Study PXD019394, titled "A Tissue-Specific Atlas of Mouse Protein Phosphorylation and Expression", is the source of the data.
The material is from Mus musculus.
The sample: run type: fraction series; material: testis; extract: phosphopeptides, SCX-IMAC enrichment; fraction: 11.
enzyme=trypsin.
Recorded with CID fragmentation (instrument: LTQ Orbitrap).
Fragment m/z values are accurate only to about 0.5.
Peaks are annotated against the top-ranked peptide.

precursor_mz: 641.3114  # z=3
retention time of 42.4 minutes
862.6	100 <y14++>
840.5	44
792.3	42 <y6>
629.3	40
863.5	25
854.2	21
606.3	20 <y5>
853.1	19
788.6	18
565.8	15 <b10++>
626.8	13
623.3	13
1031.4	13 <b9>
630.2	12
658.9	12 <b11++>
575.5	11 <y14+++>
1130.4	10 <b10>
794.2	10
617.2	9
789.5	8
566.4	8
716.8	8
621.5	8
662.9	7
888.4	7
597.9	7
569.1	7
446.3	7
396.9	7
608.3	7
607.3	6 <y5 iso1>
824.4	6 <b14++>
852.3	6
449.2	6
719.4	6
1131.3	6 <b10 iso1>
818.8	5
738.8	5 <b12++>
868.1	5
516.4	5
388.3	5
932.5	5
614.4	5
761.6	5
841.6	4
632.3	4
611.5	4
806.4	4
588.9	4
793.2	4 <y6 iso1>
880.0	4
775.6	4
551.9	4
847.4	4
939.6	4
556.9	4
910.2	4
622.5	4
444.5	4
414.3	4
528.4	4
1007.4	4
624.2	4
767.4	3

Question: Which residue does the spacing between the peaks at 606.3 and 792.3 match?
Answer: Spacing 186.0 -> tryptophan (W), residue mass 186.1.

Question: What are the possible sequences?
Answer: VVLEKDTMDVWC(cam)NGQK (prob. 99%)

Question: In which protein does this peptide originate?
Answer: Fas apoptotic inhibitory molecule 1 (Faim, Q9WUD8), residues 111 to 126.

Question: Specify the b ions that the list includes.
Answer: b9, b10, b11, b12 and b14.

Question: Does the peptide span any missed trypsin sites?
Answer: 1, on the C-terminal side of K5.